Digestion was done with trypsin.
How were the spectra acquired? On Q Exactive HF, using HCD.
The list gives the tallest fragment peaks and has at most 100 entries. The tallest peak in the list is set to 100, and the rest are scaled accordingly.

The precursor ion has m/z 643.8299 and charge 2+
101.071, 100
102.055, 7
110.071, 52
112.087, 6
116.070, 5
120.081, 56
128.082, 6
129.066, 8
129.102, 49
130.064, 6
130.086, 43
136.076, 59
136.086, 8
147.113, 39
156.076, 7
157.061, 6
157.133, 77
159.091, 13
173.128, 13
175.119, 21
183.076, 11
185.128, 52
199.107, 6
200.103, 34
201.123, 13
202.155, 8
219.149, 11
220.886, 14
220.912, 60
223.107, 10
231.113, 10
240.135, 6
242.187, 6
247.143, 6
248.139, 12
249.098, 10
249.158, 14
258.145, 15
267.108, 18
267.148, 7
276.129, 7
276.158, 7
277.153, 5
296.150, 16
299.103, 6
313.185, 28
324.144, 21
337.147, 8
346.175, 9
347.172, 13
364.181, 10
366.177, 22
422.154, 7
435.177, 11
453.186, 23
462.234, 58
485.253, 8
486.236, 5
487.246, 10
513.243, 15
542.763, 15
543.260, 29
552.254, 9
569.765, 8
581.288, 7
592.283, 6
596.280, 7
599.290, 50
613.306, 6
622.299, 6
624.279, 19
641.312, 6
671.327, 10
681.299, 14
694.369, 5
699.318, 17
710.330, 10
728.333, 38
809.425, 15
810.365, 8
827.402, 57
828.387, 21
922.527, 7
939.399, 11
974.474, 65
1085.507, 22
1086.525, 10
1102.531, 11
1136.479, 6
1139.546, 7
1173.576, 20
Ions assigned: 147.113 = y1 +K | 276.158 = y2 +E | 462.234 = y3 +W | 599.290 = y4 +H | 728.333 = y5 +E | 827.402 = y6 +V | 974.474 = y7 +F | 1102.531 = y8 +Q | 1173.576 = y9 +A | 185.128 = b2 +LA | 313.185 = b3 +Q | 129.102 = y1-H2O | 130.086 = y1-NH3 | 258.145 = y2-H2O | 581.288 = y4-H2O | 710.330 = y5-H2O | 810.365 = y6-NH3 | 1085.507 = y8-NH3 | 542.763 = y8-H2O(2+) | 543.260 = y8-NH3(2+) | 671.327 = b6-NH3 | 157.133 = a2 | 200.103 = AQ internal | 219.149 = FV-CO internal | 247.143 = FV internal | 249.098 = EH-H2O internal | 267.108 = EH internal | 296.150 = HW-CO internal | 324.144 = HW internal | 347.172 = AQF internal | 366.177 = VEH internal | 435.177 = EHW-H2O internal | 453.186 = EHW internal | 513.243 = FVEH internal | 552.254 = VEHW internal | 101.071 = imm(Q) | 102.055 = imm(E) | 110.071 = imm(H) | 120.081 = imm(F) | 159.091 = imm(W)
Candidates, best first: {"LAQFVEHWEK": 0.99}
Modifications: none | Molecular formula: C61H87N15O16 | Error: -0.2 ppm | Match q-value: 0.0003 | Neutral mass: 1285.645 Da | Order not shown by the fragments: none